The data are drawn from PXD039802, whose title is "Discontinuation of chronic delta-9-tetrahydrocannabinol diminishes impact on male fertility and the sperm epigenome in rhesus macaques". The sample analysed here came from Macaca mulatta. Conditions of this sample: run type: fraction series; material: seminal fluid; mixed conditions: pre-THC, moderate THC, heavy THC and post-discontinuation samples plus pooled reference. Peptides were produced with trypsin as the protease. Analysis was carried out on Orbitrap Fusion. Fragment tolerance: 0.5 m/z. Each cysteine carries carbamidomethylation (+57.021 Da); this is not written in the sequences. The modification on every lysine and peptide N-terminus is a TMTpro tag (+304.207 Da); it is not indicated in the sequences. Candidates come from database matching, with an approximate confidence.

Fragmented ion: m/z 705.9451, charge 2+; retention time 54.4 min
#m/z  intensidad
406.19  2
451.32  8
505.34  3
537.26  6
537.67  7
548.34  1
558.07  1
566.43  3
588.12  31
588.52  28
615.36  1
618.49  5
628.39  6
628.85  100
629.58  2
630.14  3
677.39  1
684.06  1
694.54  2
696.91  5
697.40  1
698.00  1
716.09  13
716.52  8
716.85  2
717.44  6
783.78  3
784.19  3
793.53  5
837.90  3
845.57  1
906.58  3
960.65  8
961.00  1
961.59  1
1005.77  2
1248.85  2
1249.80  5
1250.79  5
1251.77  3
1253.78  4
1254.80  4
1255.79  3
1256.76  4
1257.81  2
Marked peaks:
mz,ion
451.32,y1
505.34,b2
566.43,y2
618.49,b3
694.54,y3
793.53,y4
845.57,b5
906.58,y5
960.65,b6
1005.77,y6
Putative IDs:
1. TVIVQDK (prob. 90%)
Mods: only the fixed ones
Molecular formula: C51[13C]14H113N11[15N]4O18
Theoretical neutral mass: 1409.8739 Da
Error: +1.2 ppm
Matched intensity: 13%
Cleavages seen: 6 of 6
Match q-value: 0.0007
Precursor neutral mass: 1409.876 Da
Residues whose order the peaks leave open: none